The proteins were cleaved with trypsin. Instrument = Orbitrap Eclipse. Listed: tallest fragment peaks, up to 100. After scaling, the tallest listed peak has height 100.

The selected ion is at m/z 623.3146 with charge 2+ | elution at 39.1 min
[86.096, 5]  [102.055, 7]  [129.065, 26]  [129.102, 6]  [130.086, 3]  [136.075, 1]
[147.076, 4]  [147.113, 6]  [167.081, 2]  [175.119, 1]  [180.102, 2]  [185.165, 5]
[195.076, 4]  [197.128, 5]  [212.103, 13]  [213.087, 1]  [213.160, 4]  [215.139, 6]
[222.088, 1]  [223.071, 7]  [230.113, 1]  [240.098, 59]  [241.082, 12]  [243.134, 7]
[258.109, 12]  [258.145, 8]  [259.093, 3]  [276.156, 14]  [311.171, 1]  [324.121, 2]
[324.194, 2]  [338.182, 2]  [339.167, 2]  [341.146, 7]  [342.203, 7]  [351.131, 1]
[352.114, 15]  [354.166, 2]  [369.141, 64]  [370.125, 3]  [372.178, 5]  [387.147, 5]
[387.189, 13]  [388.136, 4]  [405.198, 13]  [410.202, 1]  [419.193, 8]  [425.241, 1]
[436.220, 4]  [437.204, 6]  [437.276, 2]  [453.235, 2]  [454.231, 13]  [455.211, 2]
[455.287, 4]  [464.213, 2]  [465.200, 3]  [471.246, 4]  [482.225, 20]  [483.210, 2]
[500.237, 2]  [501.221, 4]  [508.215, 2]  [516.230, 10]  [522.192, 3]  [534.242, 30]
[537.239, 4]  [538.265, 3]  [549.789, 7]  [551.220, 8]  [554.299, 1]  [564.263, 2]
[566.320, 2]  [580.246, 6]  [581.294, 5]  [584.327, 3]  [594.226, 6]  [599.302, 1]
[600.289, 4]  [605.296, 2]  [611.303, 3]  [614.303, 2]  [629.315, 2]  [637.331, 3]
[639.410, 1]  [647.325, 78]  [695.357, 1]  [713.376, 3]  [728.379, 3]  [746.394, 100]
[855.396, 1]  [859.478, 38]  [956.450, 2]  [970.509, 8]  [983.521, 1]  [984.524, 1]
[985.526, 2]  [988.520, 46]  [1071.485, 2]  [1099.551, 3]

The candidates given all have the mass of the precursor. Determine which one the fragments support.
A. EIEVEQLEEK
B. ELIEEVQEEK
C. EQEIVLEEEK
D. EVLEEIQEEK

Answer: C

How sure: high
Peak annotations: 147.113 [y1]; 276.156 [y2]; 405.198 [y3]; 534.242 [y4]; 647.325 [y5]; 746.394 [y6]; 859.478 [y7]; 988.520 [y8]; 258.109 [b2]; 387.147 [b3]; 500.237 [b4]; 599.302 [b5]; 129.102 [y1-18]; 130.086 [y1-17]; 258.145 [y2-18]; 387.189 [y3-18]; 516.230 [y4-18]; 629.315 [y5-18]; 728.379 [y6-18]; 970.509 [y8-18]; 1099.551 [y9-17]; 549.789 [y9-18^2]; 240.098 [b2-18]; 241.082 [b2-17]; 369.141 [b3-18]; 370.125 [b3-17]; 482.225 [b4-18]; 483.210 [b4-17]; 581.294 [b5-18]; 695.357 [b6-17]; 102.055 [a1]; 230.113 [a2]; 614.303 [prec-18^2]; 185.165 [internal-IV-28]; 213.160 [internal-IV]; 215.139 [internal-EI-28]; 243.134 [internal-EI]; 259.093 [internal-EE]; 324.194 [internal-EIV-18]; 342.203 [internal-EIV]; 354.166 [internal-LEE-18]; 372.178 [internal-LEE]; 388.136 [internal-EEE]; 455.287 [internal-EIVL]; 471.246 [internal-VLEE]; 501.221 [internal-LEEE]; 86.096 [Imm-L/I]